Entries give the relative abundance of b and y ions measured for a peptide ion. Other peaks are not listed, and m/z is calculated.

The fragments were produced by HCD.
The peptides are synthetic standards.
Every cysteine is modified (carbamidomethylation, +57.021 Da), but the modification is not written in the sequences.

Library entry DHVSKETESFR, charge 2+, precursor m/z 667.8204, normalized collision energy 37
175.1190: 8% y1
253.0931: 100% b2
322.1874: 2% y2
352.1616: 22% b3
409.2194: 8% y3
439.1936: 3% b4
448.7273: 1% y7^2
492.2433: 1% y8^2
538.2620: 2% y4
541.7775: 1% y9^2
610.3069: 5% y10^2
639.3097: 11% y5
696.3311: 1% b6
768.3522: 14% y6
896.4472: 11% y7
983.4792: 60% y8
1013.4534: 1% b9
1082.5476: 30% y9

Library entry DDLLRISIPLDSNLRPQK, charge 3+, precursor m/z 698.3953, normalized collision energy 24
147.1128: 15% y1
372.2242: 14% y3
407.2269: 7% b7^2
421.7458: 44% y7^2
457.2293: 12% b4
463.7689: 7% b8^2
479.2592: 7% y8^2
512.2953: 14% b9^2
528.3253: 14% y4
584.3276: 100% y10^2
613.3304: 5% b5
641.4093: 10% y5
684.3857: 18% y12^2
755.4523: 7% y6
813.4465: 18% b7
842.4843: 22% y7
861.4809: 19% b15^2
875.5203: 5% y15^2
926.5306: 69% b8
957.5112: 23% y8
974.0366: 15% b17^2
1070.5953: 13% y9
1136.6674: 6% b10
1167.6481: 22% y10
1251.6943: 12% b11

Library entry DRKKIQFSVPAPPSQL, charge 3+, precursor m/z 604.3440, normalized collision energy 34
132.1019: 10% y1
260.1605: 7% y2
272.1353: 2% b2
347.1925: 2% y3
400.2303: 1% b3
444.2453: 8% y4
458.7718: 2% b7^2
502.2878: 5% b8^2
528.3253: 1% b4
541.2980: 30% y5
551.8220: 46% b9^2
600.3484: 13% b10^2
635.8669: 100% b11^2
641.4093: 1% b5
684.3933: 8% b12^2
709.3879: 1% y7
732.9197: 1% b13^2
769.4679: 2% b6
776.4357: 2% b14^2
840.4650: 2% b15^2
916.5363: 2% b7
1003.5684: 2% b8
1102.6367: 6% b9
1199.6896: 1% b10
1270.7267: 6% b11

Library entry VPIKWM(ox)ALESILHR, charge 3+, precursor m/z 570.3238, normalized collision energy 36
175.1190: 92% y1
197.1284: 38% b2
310.2125: 25% b3
312.1779: 14% y2
425.2619: 63% y3
625.3780: 94% y5
700.3794: 40% y11^2
754.4206: 100% y6
756.9214: 11% y12^2
867.5047: 37% y7
938.5418: 30% y8
1085.5771: 12% y9
1271.6565: 11% y10

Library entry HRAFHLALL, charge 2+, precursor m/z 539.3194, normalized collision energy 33
132.1019: 12% y1
245.1860: 11% y2
325.1695: 91% b5^2
381.7115: 80% b6^2
417.2301: 100% b7^2
473.7721: 12% b8^2
512.2728: 7% b4
649.3317: 50% b5
762.4158: 8% b6
833.4529: 16% b7
946.5370: 4% b8

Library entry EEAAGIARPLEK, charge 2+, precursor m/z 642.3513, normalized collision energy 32
147.1128: 19% y1
259.0925: 46% b2
276.1554: 10% y2
330.1296: 33% b3
357.2189: 1% y6^2
389.2395: 1% y3
401.1667: 5% b4
413.7609: 3% y7^2
442.2716: 13% y8^2
458.1881: 8% b5
477.7902: 22% y9^2
486.2922: 23% y4
513.3087: 47% y10^2
571.2722: 3% b6
577.8300: 15% y11^2
713.4304: 67% y6
798.4105: 10% b8
826.5145: 23% y7
883.5359: 100% y8
895.4632: 1% b9
954.5731: 54% y9
1008.5472: 8% b10
1025.6102: 51% y10
1137.5898: 14% b11
1154.6528: 2% y11

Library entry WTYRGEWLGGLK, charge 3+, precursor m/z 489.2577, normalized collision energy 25
147.1128: 5% y1
244.1656: 3% y5^2
260.1969: 1% y2
288.1343: 4% b2
304.1530: 1% b4^2
317.2183: 2% y3
337.2052: 2% y6^2
374.2398: 24% y4
397.1850: 1% b6^2
487.3239: 13% y5
490.2247: 1% b7^2
508.2878: 2% y9^2
546.7667: 1% b8^2
589.8195: 50% y10^2
603.7881: 1% b10^2
640.3433: 100% y11^2
660.3302: 15% b11^2
664.3202: 1% b5
673.4032: 5% y6
793.3628: 2% b6
802.4457: 1% y7
859.4672: 1% y8
979.4421: 2% b7
1092.5261: 1% b8
1206.5691: 1% b10